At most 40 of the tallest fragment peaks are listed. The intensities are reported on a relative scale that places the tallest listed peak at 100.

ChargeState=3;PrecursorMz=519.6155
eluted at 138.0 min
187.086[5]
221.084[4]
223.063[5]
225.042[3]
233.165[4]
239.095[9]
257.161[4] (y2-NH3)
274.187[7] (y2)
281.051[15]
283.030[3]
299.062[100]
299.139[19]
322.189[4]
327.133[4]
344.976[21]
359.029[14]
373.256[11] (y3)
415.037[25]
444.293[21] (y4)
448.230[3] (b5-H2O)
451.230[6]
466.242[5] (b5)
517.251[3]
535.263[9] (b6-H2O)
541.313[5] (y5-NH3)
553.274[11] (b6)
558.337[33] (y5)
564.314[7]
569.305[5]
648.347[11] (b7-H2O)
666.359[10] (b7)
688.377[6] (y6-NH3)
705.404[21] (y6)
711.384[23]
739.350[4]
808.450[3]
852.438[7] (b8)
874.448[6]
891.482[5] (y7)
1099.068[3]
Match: IGAHSSIWFNAVVR [0.99]
Mods: none
Chemical formula: C72H109N21O18
Precursor error: -0.8 ppm
Protein's organism: Chlorobaculum tepidum
Observed mass: 1555.825 Da
Residues the ladder does not order: I1-S5, V13-R14

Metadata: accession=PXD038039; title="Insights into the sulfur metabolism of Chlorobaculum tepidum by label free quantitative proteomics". The sample originates from Chlorobaculum tepidum TLS. Proteins were subjected to digestion with trypsin. Precursors were fragmented using HCD.